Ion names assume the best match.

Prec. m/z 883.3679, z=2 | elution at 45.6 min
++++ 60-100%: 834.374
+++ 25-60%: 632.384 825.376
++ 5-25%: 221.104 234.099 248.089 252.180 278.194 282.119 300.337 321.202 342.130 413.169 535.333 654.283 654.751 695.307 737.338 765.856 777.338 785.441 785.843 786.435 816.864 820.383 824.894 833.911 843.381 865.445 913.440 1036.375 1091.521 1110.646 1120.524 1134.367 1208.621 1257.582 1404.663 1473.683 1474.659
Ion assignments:
278.19 y2
535.33 y5
632.38 y6
1120.52 y10
1257.58 y11
1404.66 y12
1134.37 b9
1473.68 y13-H3PO4
737.34 y13-H3PO4++
777.34 y13-H2O++
765.86 y14-H3PO4++
1036.38 b9-H3PO4
834.37 parent-H3PO4++
342.13 int EDP
Peptide: HGS[Phospho]FHEDEDPIGSPR[Label:13C(6)] - confident, 99%
Modifications: phosphorylation on S3 and a heavy SILAC label on R15 | Mass error: +0.7 ppm | Explained intensity: 53% | Protein match: Msx2-interacting protein (SPEN, Q96T58) | Order taken from the database: H1-S3, E6-D9, I11-S13, P14-R15

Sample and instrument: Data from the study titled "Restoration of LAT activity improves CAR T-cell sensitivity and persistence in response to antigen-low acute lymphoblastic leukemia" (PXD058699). Sample source (organism): Homo sapiens. SDS/TCEP lysis, SP3 digestion with Lys-C/trypsin, TiO2 then Fe-NTA phosphopeptide enrichment, high-pH C18 fractionation into 12 concatenated fractions; SILAC (light/medium/heavy) analysed on Q Exactive HF-X. Experimental condition: strain: Jurkat (CD22BBz CAR clone) co-incubated with NALM6; material: cells; time: 15 min co-incubation; extract: phosphopeptides (TiO2 and Fe-NTA enrichment); fraction: high pH fraction 11. Proteins were proteolysed with trypsin. Fragmentation by HCD; spectra measured on Q Exactive HF-X.